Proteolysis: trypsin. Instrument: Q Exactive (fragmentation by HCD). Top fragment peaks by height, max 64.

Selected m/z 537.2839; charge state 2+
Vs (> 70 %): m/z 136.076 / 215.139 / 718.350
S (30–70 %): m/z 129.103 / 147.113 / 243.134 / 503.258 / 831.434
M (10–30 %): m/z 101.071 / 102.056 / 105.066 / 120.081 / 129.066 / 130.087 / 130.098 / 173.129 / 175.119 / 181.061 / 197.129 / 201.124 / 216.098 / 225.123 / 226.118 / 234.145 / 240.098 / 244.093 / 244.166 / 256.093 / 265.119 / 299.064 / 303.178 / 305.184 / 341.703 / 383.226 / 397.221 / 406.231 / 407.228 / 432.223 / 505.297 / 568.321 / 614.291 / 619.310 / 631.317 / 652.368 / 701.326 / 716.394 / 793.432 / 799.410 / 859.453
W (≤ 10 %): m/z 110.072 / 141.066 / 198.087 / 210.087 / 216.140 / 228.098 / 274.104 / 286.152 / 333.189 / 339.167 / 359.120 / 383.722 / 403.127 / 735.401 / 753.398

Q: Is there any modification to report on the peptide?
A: No, nothing to report.

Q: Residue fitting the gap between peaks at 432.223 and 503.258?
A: A difference of 71.035 is observed; it matches alanine (A), residue mass 71.037.

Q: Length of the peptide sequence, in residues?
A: Residue count: 9.

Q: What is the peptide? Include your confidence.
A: ELLSQAEQR (confidence 0.99)

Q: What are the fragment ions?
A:
m/z 101.071: imm. Q
m/z 102.056: a1
m/z 175.119: y1
m/z 215.139: a2
m/z 225.123: b2-H2O
m/z 243.134: b2
m/z 286.152: y2-NH3
m/z 303.178: y2
m/z 432.223: y3
m/z 503.258: y4
m/z 614.291: y5-NH3
m/z 631.317: y5
m/z 701.326: y6-NH3
m/z 718.350: y6
m/z 831.434: y7

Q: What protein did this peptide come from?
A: Uncharacterized protein, isoform A (Dmel\CG9018, Q9W039), residues 315 to 323 (not unique: other genes encoding it, 1).

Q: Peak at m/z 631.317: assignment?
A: Ion: y5. m/z: 631.317. Corresponds to the last 5 residues (QAEQR), charge 1+.

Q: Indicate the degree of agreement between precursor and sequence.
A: The computed m/z is 537.2829; the error is therefore +1.8 ppm.

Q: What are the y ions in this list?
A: y1, y2, y3, y4, y5, y6 and y7.